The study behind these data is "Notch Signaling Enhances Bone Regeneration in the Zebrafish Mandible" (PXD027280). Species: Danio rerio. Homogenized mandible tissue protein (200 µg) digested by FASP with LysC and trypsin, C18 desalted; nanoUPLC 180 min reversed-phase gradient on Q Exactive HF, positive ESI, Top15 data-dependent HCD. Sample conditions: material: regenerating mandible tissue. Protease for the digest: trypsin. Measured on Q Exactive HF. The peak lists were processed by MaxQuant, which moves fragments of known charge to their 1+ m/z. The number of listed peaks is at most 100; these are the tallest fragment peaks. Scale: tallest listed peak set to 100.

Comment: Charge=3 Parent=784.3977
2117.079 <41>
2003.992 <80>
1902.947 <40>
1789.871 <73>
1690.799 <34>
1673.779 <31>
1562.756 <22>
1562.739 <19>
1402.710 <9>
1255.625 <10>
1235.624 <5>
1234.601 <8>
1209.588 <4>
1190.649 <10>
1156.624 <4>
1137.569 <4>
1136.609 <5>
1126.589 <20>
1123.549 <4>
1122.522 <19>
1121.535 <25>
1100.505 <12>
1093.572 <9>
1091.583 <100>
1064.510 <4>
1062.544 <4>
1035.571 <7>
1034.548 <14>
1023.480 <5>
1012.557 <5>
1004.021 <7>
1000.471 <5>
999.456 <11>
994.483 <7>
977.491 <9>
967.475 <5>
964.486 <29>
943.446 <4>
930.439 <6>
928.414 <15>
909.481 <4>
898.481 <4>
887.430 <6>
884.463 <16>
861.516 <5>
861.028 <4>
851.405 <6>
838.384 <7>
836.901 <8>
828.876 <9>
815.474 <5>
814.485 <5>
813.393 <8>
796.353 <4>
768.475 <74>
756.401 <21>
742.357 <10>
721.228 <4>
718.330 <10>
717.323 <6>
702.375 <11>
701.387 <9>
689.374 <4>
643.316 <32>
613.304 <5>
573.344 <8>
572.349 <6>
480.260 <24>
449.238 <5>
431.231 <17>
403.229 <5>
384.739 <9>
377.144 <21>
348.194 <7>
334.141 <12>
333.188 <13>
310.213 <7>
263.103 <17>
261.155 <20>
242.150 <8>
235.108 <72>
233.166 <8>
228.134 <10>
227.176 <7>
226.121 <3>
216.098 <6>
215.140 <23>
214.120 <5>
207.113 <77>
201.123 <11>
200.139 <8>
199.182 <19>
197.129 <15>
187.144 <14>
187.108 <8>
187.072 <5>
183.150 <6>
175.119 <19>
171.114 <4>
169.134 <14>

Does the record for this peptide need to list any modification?
Yes (carbamidomethylation on C8).

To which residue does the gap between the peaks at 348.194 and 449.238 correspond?
The match is threonine (T): gap 101.044, residue mass 101.048.

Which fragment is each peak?
- 175.119: y1+ +R
- 333.188: y3+ +AS
- 480.260: y4+ +F
- 643.316: y5+ +Y
- 756.401: y6+ +L
- 884.463: y7+ +Q
- 1012.557: y8+ +K
- 1126.589: y9+ +N
- 1255.625: y10+ +E
- 1402.710: y11+ +F
- 1562.739: y12+ +C[+57.0215]
- 1690.799: y13+ +Q
- 1789.871: y14+ +V
- 1902.947: y15+ +L
- 2003.992: y16+ +T
- 2117.079: y17+ +L
- 235.108: b2+ +SF
- 348.194: b3+ +L
- 449.238: b4+ +T
- 1673.779: y13-NH3+
- 836.901: y13-H2O++
- 431.231: b4-H2O+
- 207.113: a2+
- 187.144: LT-CO internal
- 197.129: LT-H2O internal
- 200.139: VQ-CO internal
- 215.140: LT internal
- 228.134: VQ internal
- 242.150: QL internal

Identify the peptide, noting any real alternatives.
1. SFLTLVQC[+57.0215]FENKQLYFASR, probability 99%